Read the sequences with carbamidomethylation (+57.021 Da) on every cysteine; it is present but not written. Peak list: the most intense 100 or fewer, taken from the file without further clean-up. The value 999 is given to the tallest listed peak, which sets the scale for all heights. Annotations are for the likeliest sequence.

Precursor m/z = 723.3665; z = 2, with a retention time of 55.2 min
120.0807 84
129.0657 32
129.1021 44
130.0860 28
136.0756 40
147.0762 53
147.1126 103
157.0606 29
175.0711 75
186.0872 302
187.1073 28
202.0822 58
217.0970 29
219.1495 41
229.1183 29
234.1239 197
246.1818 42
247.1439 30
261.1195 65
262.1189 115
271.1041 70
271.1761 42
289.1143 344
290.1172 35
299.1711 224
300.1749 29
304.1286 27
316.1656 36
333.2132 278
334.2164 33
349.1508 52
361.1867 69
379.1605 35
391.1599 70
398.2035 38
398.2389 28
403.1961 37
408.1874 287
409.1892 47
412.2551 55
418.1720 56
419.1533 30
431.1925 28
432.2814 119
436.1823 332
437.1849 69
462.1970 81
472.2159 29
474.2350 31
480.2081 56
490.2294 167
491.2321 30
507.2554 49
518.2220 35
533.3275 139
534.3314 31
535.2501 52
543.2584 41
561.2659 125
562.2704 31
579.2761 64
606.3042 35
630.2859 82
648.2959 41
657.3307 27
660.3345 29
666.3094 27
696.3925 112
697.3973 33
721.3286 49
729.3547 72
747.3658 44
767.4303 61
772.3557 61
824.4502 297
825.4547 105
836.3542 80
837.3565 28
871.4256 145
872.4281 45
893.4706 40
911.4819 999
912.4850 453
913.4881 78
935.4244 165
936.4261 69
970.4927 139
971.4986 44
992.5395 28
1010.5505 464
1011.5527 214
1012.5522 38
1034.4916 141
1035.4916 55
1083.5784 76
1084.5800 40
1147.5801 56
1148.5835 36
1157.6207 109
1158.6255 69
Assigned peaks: 147.1126 -> y1 +K | 246.1818 -> y2 +V | 333.2132 -> y3 +S | 432.2814 -> y4 +V | 533.3275 -> y5 +T | 696.3925 -> y6 +Y | 767.4303 -> y7 +A | 824.4502 -> y8 +G | 911.4819 -> y9 +S | 1010.5505 -> y10 +V | 1157.6207 -> y11 +F | 175.0711 -> b2 +SS | 289.1143 -> b3 +N | 436.1823 -> b4 +F | 535.2501 -> b5 +V | 129.1021 -> y1-18 | 130.0860 -> y1-17 | 893.4706 -> y9-18 | 992.5395 -> y10-18 | 157.0606 -> b2-18 | 271.1041 -> b3-18 | 418.1720 -> b4-18 | 419.1533 -> b4-17 | 518.2220 -> b5-17 | 147.0762 -> a2 | 261.1195 -> a3 | 408.1874 -> a4 | 507.2554 -> a5 | 129.0657 -> GA internal | 187.1073 -> VS internal | 202.0822 -> SN internal | 219.1495 -> FV-28 internal | 234.1239 -> NF-28 internal | 247.1439 -> FV internal | 262.1189 -> NF internal | 349.1508 -> SNF internal | 361.1867 -> NFV internal | 379.1605 -> SGAY internal | 120.0807 -> imm F | 136.0756 -> imm Y | 290.1172 -> b3 13C | 334.2164 -> y3 13C | 409.1892 -> a4 13C | 437.1849 -> b4 13C | 534.3314 -> y5 13C | 697.3973 -> y6 13C | 825.4547 -> y8 13C | 912.4850 -> y9 13C | 913.4881 -> y9 13C2 | 1011.5527 -> y10 13C | 1012.5522 -> y10 13C2 | 1158.6255 -> y11 13C
Best match: SSNFVSGAYTVSVK, 99%
PTMs: none; Intensity explained: 66%; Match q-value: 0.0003
Likely interfering peptide: ANILVVDDQM[Oxidation]GVR, 2+, precursor 723.37. Ions: 186.0872 -> b2 | 299.1711 -> b3 | 412.2551 -> b4 | 606.3042 -> y5 | 721.3286 -> y6 | 836.3542 -> y7 | 935.4244 -> y8 | 1034.4916 -> y9 | 1147.5801 -> y10

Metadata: The proteins had been digested by trypsin. For these measurements the instrument was Orbitrap Exploris 480 and fragmentation was done by HCD.